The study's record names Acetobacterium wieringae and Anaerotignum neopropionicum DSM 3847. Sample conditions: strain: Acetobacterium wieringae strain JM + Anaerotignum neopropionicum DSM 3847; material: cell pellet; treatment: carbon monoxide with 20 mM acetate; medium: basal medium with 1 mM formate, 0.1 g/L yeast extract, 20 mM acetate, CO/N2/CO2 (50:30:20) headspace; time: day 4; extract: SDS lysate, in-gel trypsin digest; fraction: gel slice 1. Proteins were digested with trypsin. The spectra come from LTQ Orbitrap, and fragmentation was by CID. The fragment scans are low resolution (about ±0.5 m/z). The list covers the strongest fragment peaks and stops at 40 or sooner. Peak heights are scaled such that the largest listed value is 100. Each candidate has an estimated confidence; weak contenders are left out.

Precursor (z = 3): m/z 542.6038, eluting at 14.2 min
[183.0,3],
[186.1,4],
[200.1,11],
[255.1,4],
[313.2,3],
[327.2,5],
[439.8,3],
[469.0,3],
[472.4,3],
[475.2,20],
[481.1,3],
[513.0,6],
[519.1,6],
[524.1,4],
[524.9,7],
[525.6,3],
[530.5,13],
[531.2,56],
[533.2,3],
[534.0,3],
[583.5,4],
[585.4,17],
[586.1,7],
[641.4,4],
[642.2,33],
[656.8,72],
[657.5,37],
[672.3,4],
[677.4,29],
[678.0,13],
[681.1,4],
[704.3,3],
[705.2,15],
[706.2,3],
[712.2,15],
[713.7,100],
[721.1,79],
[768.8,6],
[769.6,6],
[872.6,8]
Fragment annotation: y4 = 472.4, y6 +AE = 672.3, y11^2 = 585.4, y12^2 +I = 642.2, y13^2 +A = 677.4, y14^2 +S = 721.1, b2 +AN = 186.1, y14-H2O^2 = 712.2, y14-H2O^3 = 475.2, b3-H2O = 255.1, b4-NH3 = 327.2
Ranking:
* ANSAIVHGGFAESHTK, 90%
Mods: none; Formula: C70H108N22O23; Calculated monoisotopic mass: 1624.7958 Da; Precursor error: -3.8 ppm; Matched intensity: 34%; Cleavages seen: 6 of 15